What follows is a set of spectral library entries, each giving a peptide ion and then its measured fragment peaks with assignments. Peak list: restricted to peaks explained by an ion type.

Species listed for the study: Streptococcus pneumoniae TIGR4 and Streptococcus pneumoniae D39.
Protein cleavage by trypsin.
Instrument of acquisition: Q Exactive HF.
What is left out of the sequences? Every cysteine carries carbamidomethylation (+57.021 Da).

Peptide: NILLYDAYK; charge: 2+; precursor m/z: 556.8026
84.081 5 imm. K-NH3
86.097 94 imm. L/I
87.055 3 a1
88.040 7 imm. D
130.086 6 y1-NH3
136.076 11 imm. Y
200.139 100 a2
228.134 18 b2
279.099 7 internal YD
292.164 3 y2-H2O
310.177 11 y2
341.221 5 b3
350.133 16 internal YDA
381.216 12 y3
392.181 5 internal LYD
463.221 9 internal LYDA
496.240 11 y4
505.268 4 internal LLYD
772.386 6 y6
885.458 8 y7
Probability: 0.99